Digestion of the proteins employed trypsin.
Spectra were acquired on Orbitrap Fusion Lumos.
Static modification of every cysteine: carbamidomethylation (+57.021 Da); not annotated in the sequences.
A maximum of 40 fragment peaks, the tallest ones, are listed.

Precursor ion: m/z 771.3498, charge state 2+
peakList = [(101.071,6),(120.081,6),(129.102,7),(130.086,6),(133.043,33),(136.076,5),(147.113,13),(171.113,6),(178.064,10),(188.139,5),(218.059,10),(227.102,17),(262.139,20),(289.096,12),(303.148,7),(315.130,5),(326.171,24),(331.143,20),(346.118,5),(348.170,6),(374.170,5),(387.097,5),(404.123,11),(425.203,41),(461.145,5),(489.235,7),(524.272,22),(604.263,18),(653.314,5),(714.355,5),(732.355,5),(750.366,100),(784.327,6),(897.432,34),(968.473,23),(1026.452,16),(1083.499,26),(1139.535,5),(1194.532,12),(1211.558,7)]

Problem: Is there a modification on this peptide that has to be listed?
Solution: No, none.

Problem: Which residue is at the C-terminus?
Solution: K, that is, lysine.

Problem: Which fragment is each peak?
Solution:
- y1, 147.113
- y2, 262.139
- y3, 425.203
- y4, 524.272
- y5, 653.314
- y6, 750.366
- y7, 897.432
- y8, 968.473
- y9, 1083.499
- y10, 1211.558
- b2, 171.113
- b3, 331.143
- y1-H2O, 129.102
- y1-NH3, 130.086
- y6-H2O, 732.355
- y10-NH3, 1194.532
- a3, 303.148
- GC internal, 218.059
- PE internal, 227.102
- CQ internal, 289.096
- QDA internal, 315.130
- PEV internal, 326.171
- GCQ internal, 346.118
- FPE internal, 374.170
- CQD internal, 404.123
- GCQD internal, 461.145
- PEVY internal, 489.235
- PEVYD internal, 604.263
- Imm-Q, 101.071
- Imm-F, 120.081
- Imm-C(cam), 133.043
- Imm-Y, 136.076

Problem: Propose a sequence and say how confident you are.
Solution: LGCQDAFPEVYDK [99%]

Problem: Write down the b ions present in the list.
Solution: b2 and b3.